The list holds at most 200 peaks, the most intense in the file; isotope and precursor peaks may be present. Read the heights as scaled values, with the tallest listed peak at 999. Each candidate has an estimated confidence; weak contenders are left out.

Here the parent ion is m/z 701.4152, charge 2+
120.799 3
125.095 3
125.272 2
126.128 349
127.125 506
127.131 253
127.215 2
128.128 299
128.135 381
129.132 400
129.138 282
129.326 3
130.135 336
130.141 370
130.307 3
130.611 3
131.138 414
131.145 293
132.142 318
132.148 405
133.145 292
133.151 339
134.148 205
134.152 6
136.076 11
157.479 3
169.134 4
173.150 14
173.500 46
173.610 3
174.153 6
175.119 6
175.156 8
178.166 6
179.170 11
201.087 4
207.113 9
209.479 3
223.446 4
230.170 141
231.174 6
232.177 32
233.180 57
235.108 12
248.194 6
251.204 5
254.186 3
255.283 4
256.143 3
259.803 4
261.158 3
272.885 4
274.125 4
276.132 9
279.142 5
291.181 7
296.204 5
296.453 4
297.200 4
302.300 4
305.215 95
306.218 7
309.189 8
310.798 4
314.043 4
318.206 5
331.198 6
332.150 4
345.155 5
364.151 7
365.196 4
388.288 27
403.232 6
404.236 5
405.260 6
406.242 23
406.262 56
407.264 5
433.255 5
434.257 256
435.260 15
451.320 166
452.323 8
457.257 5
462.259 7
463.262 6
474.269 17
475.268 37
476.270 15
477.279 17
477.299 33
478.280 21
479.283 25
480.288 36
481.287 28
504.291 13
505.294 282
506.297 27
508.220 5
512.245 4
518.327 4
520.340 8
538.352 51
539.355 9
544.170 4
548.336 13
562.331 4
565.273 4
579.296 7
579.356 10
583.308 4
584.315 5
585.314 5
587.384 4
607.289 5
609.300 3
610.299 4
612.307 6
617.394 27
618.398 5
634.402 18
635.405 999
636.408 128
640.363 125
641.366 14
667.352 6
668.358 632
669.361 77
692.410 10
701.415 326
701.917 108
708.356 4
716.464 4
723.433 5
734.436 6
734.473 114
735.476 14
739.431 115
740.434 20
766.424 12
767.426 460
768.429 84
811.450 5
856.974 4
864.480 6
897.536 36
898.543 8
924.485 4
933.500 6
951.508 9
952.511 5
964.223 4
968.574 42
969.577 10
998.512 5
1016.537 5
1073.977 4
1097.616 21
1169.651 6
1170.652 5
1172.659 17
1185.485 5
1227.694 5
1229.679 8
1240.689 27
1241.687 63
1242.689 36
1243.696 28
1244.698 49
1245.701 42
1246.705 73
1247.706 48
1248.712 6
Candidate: [TMTpro]-EAYVPSK[TMTpro]
Estimated confidence: 99%
Mods: a TMTpro tag on the N-terminus and a TMTpro tag on K7
Calculated mass: 1400.8161 Da
Mass error: -0.2 ppm
Backbone bonds with an ion: 6 of 6
Matched peaks: 126.128: reporter, 127.125: reporter, 127.131: reporter, 128.128: reporter, 128.135: reporter, 129.132: reporter, 129.138: reporter, 130.135: reporter, 130.141: reporter, 131.138: reporter, 131.145: reporter, 132.142: reporter, 132.148: reporter, 133.145: reporter, 133.151: reporter, 134.148: reporter, 134.152: reporter, 136.076: immonium Y, 207.113: int. AY-CO, 235.108: int. AY, 305.215: intact tag, 306.218: intact tag isotope, 406.262: a1+, 407.264: a1+ isotope, 434.257: b1+, 435.260: b1+ isotope, 451.320: y1+, 452.323: y1+ isotope, 477.299: a2+, 505.294: b2+, 506.297: b2+ isotope, 520.340: y2-H2O+, 538.352: y2+, 539.355: y2+ isotope, 617.394: y3-H2O+, 618.398: y3-H2O+ isotope, 635.405: y3+, 636.408: y3+ isotope, 640.363: a3+, 641.366: a3+ isotope, 668.358: b3+, 669.361: b3+ isotope, 692.410: p-H2O++, 701.415: p++, 701.917: p++ isotope, 716.464: y4-H2O+, 734.473: y4+, 735.476: y4+ isotope, 739.431: a4+, 740.434: a4+ isotope, 767.426: b4+, 768.429: b4+ isotope, 864.480: b5+, 897.536: y5+, 898.543: y5+ isotope, 933.500: b6-H2O+, 951.508: b6+, 952.511: b6+ isotope, 968.574: y6+, 969.577: y6+ isotope

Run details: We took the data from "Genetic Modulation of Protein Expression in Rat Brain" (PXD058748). Sample from Rattus norvegicus. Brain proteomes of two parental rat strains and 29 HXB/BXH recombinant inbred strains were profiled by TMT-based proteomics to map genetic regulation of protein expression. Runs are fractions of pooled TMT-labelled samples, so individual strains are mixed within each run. Sample conditions: material: whole brain. Cleavage enzyme: trypsin. The instrument in this experiment was Orbitrap Fusion; ions were fragmented by HCD.